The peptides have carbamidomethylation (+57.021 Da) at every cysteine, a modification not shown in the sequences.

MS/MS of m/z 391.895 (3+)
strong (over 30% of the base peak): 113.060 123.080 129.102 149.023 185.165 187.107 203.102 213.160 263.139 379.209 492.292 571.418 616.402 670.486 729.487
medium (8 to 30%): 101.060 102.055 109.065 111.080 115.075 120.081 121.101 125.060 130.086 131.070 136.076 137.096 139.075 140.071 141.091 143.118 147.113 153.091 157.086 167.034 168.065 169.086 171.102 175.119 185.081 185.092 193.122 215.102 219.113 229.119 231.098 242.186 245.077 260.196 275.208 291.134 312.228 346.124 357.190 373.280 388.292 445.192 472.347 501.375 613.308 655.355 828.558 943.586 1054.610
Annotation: 102.055 immonium E, 129.102 y1-H2O, 130.086 y1-NH3, 147.113 y1, 203.102 a2, 231.098 b2, 275.208 y2, 346.124 b3, 388.292 y3, 445.192 b4, 501.375 y4, 616.402 y5, 729.487 y6, 828.558 y7, 943.586 y8, 1054.610 y9-H2O
Putative IDs:
1. TEDVIDLLKK (99%)
Modified residues: none
Molecular formula: C52H92N12O18
Calculated monoisotopic mass: 1172.6653 Da
Bond coverage: 8 of 9
Measured neutral mass: 1172.663 Da
Order taken from the database: T1-E2

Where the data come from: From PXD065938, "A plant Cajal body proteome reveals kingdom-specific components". The sample material stems from Nicotiana benthamiana. Proteolysis was carried out with trypsin. Fragments with a clear isotope pattern were recalculated as singly charged ions.